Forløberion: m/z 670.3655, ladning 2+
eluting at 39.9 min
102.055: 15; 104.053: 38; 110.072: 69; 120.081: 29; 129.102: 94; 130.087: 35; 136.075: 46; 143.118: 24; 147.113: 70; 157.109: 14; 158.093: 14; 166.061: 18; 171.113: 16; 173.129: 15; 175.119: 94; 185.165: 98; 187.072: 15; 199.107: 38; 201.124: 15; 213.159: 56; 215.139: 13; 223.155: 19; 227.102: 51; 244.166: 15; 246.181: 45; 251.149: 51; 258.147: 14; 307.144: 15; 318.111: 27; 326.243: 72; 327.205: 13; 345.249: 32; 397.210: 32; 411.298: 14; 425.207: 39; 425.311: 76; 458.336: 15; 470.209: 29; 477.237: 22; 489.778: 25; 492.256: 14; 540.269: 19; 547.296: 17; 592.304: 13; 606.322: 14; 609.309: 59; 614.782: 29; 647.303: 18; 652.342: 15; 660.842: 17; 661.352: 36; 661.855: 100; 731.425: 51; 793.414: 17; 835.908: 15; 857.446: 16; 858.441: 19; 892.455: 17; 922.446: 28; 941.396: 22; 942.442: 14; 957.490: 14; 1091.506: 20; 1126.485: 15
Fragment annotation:
y1	175.119
y4	547.296
y6	731.425
y8²⁺	492.256
b5	609.309
b8²⁺	477.237
y1-H2O	157.109
y1-NH3	158.093
precursor-H2O²⁺	661.352
precursor-NH3²⁺	661.855
immonium H	110.072
Suggested sequence: RSLHDALC[+57.0215]VIR (50%) / RSIHDALC[+57.0215]VIR (50%)
Leucine and isoleucine cannot be told apart here.
Neutral mass: 1338.716 Da

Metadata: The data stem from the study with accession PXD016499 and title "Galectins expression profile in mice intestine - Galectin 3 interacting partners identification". Source organism: Mus musculus. Experimental condition: strain: C57BL/6; material: jejunum enterocytes. Proteins were subjected to digestion with trypsin. Which fragmentation method? HCD.